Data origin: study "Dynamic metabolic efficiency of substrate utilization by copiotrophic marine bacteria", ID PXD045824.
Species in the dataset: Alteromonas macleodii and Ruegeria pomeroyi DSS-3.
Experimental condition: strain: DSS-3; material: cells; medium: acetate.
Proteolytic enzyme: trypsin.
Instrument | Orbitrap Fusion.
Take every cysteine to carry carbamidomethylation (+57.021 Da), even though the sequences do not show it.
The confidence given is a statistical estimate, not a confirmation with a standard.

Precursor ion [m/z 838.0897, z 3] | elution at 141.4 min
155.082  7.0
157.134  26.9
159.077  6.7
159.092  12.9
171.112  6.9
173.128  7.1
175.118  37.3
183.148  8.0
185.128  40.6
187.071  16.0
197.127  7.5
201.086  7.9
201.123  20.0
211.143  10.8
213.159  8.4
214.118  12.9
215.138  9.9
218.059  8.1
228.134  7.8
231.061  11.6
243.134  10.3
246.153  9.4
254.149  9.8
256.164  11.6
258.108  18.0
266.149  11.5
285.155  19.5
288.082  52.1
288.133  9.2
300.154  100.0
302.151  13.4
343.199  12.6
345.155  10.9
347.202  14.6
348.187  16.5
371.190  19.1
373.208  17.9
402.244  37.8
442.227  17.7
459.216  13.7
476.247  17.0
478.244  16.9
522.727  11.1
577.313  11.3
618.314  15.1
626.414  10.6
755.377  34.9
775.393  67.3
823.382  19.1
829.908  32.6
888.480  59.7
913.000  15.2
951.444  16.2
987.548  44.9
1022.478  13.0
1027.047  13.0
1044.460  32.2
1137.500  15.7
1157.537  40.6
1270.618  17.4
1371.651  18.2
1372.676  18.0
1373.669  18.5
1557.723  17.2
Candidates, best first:
* ADLAALDALTWTLLCEHTDLGGR - very high
Modifications: only the fixed ones
Formula: C109H174N30O36S
Calculated monoisotopic mass: 2511.2428 Da
Matched intensity: 39%
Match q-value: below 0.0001
Organism: Ruegeria pomeroyi
Measured neutral mass: 2511.247 Da
Order taken from the database: A1-D2, L6-L9, C15-E16, T18-D19, L20-G22
Labelled peaks: 159.077 -> a_2, 159.092 -> immonium W, 175.118 -> y_1, 187.071 -> b_2, 228.134 -> internal-LGG, 256.164 -> internal-LAA, 300.154 -> b_3, 343.199 -> a_4, 371.190 -> b_4, 402.244 -> y_4, 442.227 -> b_5, 522.727 -> y_9(2+), 618.314 -> y_6, 755.377 -> y_7, 829.908 -> y_14(2+), 1044.460 -> y_9, 1157.537 -> y_10, 1270.618 -> y_11, 1371.651 -> y_12, 1557.723 -> y_13
Likely also present: DDGILEPFGVSLEDAQDMVMTAR [z=3] - 231.061 -> b_2, 288.082 -> b_3, 347.202 -> y_3, 478.244 -> y_4, 577.313 -> y_5, 823.382 -> y_7, 1022.478 -> y_9, 1137.500 -> y_10